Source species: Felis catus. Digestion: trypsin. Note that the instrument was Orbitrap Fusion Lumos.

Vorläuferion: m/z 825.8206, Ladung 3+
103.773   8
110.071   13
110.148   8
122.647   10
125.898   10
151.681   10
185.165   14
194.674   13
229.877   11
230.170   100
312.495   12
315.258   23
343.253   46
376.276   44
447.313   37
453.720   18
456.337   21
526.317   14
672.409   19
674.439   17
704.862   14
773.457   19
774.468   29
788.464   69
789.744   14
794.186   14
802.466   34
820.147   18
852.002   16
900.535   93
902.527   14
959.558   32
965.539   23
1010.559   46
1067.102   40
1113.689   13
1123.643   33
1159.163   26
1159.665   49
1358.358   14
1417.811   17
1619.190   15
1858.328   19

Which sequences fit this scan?
(tmt)-LISETVSVC(cam)K(tmt)PEQVAK(tmt) (confident, 99%)

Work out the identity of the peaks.
230.170 (tag ion), 315.258 (a1), 343.253 (b1), 376.276 (y1), 447.313 (y2), 456.337 (b2), 672.409 (b4), 674.439 (y4), 773.457 (b5), 788.464 (b10^2+), 802.466 (y10^2+), 820.147 (parent-NH3^3+), 852.002 (y11^2+), 900.535 (y6), 902.527 (y12^2+), 959.558 (b7), 965.539 (b13^2+), 1010.559 (y14^2+), 1067.102 (y15^2+), 1417.811 (y8)

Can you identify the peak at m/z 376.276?
The peak at m/z 376.276 is y1: the last residue (K), charge 1+.